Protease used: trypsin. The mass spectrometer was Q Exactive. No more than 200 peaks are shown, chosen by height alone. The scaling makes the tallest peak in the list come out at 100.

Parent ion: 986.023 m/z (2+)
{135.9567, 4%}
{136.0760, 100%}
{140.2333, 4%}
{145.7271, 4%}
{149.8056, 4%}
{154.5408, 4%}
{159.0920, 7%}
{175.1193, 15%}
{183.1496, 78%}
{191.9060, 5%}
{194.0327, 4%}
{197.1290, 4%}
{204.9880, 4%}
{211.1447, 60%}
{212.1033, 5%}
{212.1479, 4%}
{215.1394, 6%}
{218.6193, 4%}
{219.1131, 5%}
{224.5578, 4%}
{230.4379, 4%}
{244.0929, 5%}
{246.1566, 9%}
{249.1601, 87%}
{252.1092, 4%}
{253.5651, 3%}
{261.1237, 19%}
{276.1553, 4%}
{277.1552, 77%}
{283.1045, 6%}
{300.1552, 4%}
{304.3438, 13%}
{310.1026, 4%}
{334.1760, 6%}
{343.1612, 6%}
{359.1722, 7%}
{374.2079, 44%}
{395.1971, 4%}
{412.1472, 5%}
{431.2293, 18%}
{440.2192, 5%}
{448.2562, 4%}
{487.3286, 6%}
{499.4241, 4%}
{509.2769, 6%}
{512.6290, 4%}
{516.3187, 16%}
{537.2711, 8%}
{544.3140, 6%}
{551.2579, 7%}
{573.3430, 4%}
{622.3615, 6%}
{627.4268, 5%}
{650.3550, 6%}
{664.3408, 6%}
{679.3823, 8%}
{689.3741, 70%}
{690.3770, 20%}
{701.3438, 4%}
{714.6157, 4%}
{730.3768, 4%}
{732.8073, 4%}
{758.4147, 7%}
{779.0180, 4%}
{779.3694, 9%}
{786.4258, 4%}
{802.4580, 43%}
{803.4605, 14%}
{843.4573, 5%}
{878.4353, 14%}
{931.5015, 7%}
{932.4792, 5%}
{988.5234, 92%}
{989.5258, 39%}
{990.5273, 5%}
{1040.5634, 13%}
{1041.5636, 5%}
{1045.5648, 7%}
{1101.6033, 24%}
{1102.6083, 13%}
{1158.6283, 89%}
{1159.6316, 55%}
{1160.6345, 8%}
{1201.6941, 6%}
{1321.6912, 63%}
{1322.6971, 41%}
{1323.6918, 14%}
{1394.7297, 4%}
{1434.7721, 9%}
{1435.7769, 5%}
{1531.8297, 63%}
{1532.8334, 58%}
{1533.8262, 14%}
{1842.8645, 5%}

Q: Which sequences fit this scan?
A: YLYPLYGLGELPQAFAR (secure)

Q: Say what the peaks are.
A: immonium Y 136.0760, y1+ 175.1193, int PL-CO 183.1496, int PL 211.1447, int PL 13C 212.1479, int AF 219.1131, y2+ 246.1566, a2+ 249.1601, int YP 261.1237, b2+ 277.1552, int LGE 300.1552, int LYG 334.1760, int LYP 374.2079, int PLYG 431.2293, b3+ 440.2192, a4+ 509.2769, b4+ 537.2711, int PLYGL 544.3140, a5+ 622.3615, b5+ 650.3550, y6+ 689.3741, y6+ 13C 690.3770, y7+ 802.4580, y7+ 13C 803.4605, y8+ 931.5015, y9+ 988.5234, y9+ 13C 989.5258, y9+ 13C2 990.5273, y10+ 1101.6033, y10+ 13C 1102.6083, y11+ 1158.6283, y11+ 13C 1159.6316, y11+ 13C2 1160.6345, y12+ 1321.6912, y12+ 13C 1322.6971, y12+ 13C2 1323.6918, y13+ 1434.7721, y13+ 13C 1435.7769, y14+ 1531.8297, y14+ 13C 1532.8334, y14+ 13C2 1533.8262

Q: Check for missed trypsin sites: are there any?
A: No, none.

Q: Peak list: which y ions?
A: y1, y2, y6, y7, y8, y9, y10, y11, y12, y13 and y14.

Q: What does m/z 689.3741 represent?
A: The ion y6+ gives the peak at m/z 689.3741; it corresponds to the last 6 residues (PQAFAR), charge 1+.

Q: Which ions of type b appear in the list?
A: b2, b3, b4 and b5.